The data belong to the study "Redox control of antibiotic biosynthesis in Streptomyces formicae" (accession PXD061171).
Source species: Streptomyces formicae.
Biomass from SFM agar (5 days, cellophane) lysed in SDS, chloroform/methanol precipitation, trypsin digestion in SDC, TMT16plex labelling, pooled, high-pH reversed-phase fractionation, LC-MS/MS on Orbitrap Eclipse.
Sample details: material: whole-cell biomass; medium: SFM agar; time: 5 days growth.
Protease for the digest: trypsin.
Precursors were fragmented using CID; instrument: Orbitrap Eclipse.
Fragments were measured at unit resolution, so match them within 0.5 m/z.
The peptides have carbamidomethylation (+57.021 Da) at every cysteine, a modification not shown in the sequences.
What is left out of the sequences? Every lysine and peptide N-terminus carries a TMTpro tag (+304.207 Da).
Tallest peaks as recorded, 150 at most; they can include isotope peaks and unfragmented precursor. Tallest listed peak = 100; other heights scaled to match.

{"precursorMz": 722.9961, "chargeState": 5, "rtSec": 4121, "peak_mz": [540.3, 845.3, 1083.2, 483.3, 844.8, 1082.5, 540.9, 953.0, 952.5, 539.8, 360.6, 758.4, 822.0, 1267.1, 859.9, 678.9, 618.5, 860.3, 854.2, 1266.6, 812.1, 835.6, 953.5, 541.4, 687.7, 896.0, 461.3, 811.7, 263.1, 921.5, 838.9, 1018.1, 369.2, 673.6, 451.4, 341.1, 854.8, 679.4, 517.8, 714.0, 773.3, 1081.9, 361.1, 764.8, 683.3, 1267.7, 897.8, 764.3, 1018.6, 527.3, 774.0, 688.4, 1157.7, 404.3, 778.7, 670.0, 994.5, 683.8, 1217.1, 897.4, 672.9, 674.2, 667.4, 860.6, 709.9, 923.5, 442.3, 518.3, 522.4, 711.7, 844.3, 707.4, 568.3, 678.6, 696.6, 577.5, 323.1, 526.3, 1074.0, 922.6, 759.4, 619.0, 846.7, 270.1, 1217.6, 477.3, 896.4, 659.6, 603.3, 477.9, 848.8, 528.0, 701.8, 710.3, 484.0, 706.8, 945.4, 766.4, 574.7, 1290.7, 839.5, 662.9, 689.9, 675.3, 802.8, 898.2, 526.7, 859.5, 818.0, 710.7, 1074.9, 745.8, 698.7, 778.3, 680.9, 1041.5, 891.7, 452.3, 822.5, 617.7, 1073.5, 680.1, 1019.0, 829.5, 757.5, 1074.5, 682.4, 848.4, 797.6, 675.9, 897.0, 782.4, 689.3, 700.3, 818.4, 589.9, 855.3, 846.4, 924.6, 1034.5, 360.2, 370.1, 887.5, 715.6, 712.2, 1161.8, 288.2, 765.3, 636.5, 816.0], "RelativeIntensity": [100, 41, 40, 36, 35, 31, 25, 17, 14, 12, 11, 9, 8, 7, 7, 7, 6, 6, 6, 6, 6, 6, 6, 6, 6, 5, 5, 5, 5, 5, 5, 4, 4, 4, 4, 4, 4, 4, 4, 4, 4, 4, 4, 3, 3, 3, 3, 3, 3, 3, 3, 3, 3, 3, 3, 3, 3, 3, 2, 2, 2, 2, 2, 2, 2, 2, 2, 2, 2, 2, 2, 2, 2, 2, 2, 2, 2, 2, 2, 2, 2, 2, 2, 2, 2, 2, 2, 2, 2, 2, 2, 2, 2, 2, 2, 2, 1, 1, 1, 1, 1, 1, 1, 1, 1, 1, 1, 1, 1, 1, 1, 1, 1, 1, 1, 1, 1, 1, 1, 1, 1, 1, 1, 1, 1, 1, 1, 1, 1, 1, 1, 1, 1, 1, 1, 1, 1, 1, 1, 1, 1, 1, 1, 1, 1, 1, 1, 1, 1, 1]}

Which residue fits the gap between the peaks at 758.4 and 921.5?
Here the gap is 163.1, a match for tyrosine (Y) with its residue mass of 163.1.

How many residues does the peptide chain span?
26 residues.

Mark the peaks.
b_1 404.3, y_1 451.4, y_1 13C 452.3, b_2-18 483.3, y_4(2+) 540.3, b_5 758.4, b_5 13C 759.4, y_18(3+) 822.0, b_15(2+) 896.0, b_6 921.5, b_6 13C 922.6, b_17(2+) 1018.1, b_18(2+) 1082.5, b_21(2+) 1217.1, b_22(2+) 1266.6

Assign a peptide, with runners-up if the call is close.
1. VPDAAYLNGDGSVARDEEPDGVPVKK | 0.99

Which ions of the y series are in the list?
y1, y4 and y18.